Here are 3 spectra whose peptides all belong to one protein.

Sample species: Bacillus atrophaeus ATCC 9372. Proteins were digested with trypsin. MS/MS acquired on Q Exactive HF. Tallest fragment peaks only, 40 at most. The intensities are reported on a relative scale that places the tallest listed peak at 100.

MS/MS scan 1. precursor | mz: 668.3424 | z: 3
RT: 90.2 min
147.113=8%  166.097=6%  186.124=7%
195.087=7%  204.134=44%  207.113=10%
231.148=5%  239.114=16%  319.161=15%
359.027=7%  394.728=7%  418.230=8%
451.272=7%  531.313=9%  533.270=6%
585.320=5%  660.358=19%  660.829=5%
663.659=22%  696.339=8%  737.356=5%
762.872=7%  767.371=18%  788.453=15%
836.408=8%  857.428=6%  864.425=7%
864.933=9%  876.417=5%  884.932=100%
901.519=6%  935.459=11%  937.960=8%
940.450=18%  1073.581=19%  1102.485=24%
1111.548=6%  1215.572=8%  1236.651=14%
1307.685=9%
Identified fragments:
ion	m/z
y2	204.134
b10	1102.485
y6	660.358
y10	1073.581
b7	767.371
y7	788.453
y3	319.161
y11	1236.651
y5	531.313
y16++ M+1	864.933
y12	1307.685
y17++	937.960
y1	147.113
b11	1215.572
y4	418.230
b6	696.339
y8++	451.272
y7++	394.728
y16++	864.425
y2-H2O	186.124
b5	533.270
Top hit: KFGAEYAYGDIKEIVDGK, probability 99%

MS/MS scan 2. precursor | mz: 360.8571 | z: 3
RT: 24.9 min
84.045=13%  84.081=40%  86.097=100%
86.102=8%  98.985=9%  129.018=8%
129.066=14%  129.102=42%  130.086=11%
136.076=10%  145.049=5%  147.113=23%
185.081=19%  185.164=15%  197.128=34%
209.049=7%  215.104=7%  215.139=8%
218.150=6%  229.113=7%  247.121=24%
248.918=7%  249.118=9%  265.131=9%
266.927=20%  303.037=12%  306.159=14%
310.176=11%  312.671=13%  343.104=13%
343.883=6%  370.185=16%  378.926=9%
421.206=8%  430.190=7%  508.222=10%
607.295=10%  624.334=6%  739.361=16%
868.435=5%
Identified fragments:
ion	m/z
immonium L/I	86.097
y1-H2O	129.102
immonium K-NH3	84.081
y1	147.113
y6++	370.185
y6	739.361
y5++	312.671
immonium E-H2O	84.045
y2	310.176
y1-NH3	130.086
immonium Y	136.076
a2	215.139
y3-H2O	421.206
internal DGKE	430.190
y5	624.334
Top hit: EIVDGKEYK, probability 99%

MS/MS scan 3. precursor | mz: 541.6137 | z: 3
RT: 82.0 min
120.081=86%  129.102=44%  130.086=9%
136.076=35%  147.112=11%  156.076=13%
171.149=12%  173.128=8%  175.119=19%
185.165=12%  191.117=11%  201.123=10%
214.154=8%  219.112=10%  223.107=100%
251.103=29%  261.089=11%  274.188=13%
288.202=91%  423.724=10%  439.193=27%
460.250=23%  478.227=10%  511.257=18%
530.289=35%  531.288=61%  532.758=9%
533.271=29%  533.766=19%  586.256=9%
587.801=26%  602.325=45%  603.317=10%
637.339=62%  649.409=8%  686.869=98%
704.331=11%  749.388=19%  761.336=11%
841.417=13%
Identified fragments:
ion	m/z
y2	288.202
immonium F	120.081
y5	531.288
y6	602.325
y4	460.250
y7	749.388
y1	175.119
b9++	511.257
b7	761.336
b2	261.089
b6	704.331
Top hit: METKVDGIFAAGDIR, probability 99%

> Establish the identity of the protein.
Thioredoxin reductase (BATR1942_15300, A0ABM5M1P7).

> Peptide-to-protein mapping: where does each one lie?
KFGAEYAYGDIKEIVDGK (74-91), EIVDGKEYK (86-94), METKVDGIFAAGDIR (266-280).

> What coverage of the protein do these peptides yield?
11% (36 of 316 residues).